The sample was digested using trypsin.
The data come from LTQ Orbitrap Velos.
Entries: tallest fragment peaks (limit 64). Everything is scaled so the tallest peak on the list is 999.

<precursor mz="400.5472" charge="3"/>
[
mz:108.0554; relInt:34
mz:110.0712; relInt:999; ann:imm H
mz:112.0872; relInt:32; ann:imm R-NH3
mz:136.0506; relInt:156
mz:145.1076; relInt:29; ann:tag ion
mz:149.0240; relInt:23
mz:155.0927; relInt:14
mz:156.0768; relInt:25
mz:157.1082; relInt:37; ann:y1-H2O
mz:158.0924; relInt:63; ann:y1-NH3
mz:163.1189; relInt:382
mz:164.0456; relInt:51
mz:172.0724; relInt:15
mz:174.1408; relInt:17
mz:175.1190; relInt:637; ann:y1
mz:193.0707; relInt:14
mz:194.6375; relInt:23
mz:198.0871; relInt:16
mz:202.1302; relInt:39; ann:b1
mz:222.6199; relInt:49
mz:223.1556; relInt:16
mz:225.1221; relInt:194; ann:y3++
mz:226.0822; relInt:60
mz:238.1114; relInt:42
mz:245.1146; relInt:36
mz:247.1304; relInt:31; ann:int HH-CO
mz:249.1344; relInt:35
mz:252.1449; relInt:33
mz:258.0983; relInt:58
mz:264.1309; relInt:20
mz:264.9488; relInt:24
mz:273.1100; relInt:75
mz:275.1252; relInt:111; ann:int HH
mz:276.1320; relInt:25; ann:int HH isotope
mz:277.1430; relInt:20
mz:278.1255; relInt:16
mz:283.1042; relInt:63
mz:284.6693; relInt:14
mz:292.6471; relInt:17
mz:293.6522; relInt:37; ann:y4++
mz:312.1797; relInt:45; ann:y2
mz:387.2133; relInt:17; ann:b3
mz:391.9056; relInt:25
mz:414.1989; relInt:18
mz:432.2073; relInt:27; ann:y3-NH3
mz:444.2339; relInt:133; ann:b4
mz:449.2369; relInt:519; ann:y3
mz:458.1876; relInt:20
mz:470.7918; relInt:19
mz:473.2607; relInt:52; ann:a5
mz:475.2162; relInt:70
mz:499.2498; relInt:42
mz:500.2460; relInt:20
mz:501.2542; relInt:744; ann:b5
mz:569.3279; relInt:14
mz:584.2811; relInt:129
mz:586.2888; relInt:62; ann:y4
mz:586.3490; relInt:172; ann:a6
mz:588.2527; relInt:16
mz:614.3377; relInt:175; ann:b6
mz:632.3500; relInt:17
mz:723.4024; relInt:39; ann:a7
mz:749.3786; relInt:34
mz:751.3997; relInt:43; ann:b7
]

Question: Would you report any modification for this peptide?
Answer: Yes. What should be reported: an iTRAQ 4-plex tag on the N-terminus.

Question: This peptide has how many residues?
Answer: It contains 10 residues.

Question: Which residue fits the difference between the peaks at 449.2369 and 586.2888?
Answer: Delta = 137.0519; match: histidine (H) (residue mass 137.0589).

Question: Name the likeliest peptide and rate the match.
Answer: (+144.10)-GNAGGLHHHR
Estimated probability: 0.99
Not ruled out: none

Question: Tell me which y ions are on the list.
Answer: y1, y2, y3 and y4.

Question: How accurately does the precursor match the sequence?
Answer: The calculated m/z comes out at 400.5469, for an error of +0.7 ppm.

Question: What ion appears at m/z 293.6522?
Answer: m/z 293.6522: y4++, the last 4 residues (HHHR), charge 2+.

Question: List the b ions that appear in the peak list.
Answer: b1, b3, b4, b5, b6 and b7.